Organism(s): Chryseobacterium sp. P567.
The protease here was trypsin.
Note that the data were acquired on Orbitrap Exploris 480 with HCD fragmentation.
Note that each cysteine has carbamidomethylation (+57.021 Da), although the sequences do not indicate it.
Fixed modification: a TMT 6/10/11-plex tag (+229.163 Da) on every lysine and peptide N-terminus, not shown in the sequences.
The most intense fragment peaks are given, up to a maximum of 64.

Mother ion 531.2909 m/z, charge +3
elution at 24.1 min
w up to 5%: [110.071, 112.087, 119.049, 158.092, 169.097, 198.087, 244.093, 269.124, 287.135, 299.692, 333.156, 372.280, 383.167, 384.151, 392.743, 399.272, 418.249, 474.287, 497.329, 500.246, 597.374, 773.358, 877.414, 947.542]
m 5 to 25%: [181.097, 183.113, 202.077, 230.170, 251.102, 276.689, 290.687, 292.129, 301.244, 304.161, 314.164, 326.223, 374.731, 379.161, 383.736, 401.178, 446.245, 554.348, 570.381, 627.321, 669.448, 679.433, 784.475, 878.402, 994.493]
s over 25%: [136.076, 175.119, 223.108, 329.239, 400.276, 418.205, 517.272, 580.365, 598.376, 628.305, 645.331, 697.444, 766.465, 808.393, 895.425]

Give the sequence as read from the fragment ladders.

The neutral mass of the precursor (m/z 531.2909, 3+) is 1590.851 Da.

y series from the C-terminal end, starting value H2O + H+ (19.018):
y1 175.119: +156.101 = R
y2 304.161: +129.042 = E
y3 418.205: +114.044 = N
y4 517.272: +99.067 = V
y5 645.331: +128.059 = Q
y6 808.393: +163.062 = Y
y7 895.425: +87.032 = S
y8 994.493: +99.068 = V
From the last y ion up to MH+: 597.37 = a gap (residues unknown)

The b-ion series, read from the N-terminus, with a start of 1.007 (one proton):
b1 329.239: +328.232 = V with the terminal +229.16
b2 400.276: +71.037 = A
b3 497.329: +97.053 = P
b4 598.376: +101.047 = T
b5 697.444: +99.068 = V
b6 784.475: +87.031 = S
b7 947.542: +163.067 = Y

Match = VAPTVSYQVNER, mass (calc.) = 1590.857 Da.

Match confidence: 99%
Peak assignments:
Imm-R-NH3	112.087
Imm-Y	136.076
y1-NH3	158.092
internal AP	169.097
y1	175.119
internal SY-CO	223.108
whole tag	230.170
internal NE	244.093
internal SY	251.102
y2-NH3	287.135
internal YQ	292.129
a1	301.244
y2	304.161
y5-H2O++	314.164
b1	329.239
a2	372.280
internal SYQ	379.161
b2	400.276
y3-NH3	401.178
y3	418.205
b3	497.329
y4-NH3	500.246
y4	517.272
a4	570.381
b4-H2O	580.365
b4	598.376
y5-H2O	627.321
y5-NH3	628.305
y5	645.331
a5	669.448
b5-H2O	679.433
b5	697.444
b6-H2O	766.465
b6	784.475
y6	808.393
y7-H2O	877.414
y7-NH3	878.402
y7	895.425
b7	947.542
y8	994.493